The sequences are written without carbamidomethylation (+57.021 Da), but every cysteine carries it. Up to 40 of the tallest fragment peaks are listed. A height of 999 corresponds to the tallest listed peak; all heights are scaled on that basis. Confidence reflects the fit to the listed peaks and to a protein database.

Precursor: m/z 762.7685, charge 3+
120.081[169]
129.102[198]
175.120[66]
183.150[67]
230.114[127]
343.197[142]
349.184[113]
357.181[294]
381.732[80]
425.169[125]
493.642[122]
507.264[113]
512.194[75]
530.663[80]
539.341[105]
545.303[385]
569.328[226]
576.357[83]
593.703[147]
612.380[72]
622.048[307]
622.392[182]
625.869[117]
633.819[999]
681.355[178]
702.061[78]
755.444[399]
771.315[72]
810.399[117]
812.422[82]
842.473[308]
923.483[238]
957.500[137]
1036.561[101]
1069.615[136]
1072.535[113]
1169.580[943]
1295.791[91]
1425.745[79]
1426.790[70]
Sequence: KVLAVNHVFEIILEYLETR
Conf.: probable
Alternatives: none in contention
Modifications: none | Chemical formula: C107H172N26O29 | Precursor error: +2.3 ppm | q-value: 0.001 | Species: Homo sapiens | Neutral mass: 2285.284 Da
Annotation:
- Imm-F, 120.081
- y1, 175.120
- b7++, 381.732
- b10++, 569.328
- b11++, 625.869
- y5, 681.355
- y6, 810.399
- y7, 923.483
- y8, 1036.561
- y11, 1425.745

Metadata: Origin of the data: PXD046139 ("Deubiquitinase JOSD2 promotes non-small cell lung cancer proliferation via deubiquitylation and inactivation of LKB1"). Sample species: Homo sapiens. Sample conditions: material: cell lysate affinity pull-down. Digested with trypsin. Instrument: Q Exactive Plus, HCD.